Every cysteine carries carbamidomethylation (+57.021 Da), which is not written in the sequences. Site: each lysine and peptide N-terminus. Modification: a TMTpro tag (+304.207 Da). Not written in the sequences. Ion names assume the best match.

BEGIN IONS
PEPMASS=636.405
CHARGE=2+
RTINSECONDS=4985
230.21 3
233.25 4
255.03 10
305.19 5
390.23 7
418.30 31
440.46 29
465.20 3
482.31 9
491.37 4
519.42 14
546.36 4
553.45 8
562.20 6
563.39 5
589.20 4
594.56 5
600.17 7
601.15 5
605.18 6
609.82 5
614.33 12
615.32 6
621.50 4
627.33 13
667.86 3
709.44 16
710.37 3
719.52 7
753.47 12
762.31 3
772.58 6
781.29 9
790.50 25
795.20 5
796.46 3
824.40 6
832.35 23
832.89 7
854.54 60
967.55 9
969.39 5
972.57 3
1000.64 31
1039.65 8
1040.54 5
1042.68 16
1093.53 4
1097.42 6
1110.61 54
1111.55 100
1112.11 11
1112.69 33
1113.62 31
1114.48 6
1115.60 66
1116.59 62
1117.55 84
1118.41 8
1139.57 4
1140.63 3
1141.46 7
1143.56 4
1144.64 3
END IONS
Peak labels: y4 at 482.31, y5 at 553.45, y7 at 753.47, y8 at 854.54, b1 at 418.30, b2 at 519.42, b4 at 719.52, b5 at 790.50, b7 at 1000.64, y4-NH3 at 465.20, b3-H2O at 614.33, b5-H2O at 772.58, a1 at 390.23, a2 at 491.37, prec-H2O(2+) at 627.33, b3-H2O iso1 at 615.32
Rank 1: LTISAPLPR
Estimated probability: 0.99
Alternatives: none found
Modifications: only the fixed ones
Chemical formula: C52[13C]7H103N13[15N]2O15
Monoisotopic mass: 1270.7934 Da
Intensity explained: 26%
Cleavages seen: 5 of 8
Protein's organism: Mus musculus

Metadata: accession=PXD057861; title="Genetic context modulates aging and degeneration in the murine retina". The sample material stems from Mus musculus. Experimental condition: material: retina; mixed conditions: nine mouse strains at 4, 12 and 18 months, both sexes, plus pooled carrier channel. Proteolysis: trypsin. Mass spectrometer Orbitrap Eclipse, fragmentation CID. Fragment masses are of low resolution, good to about 0.5 m/z.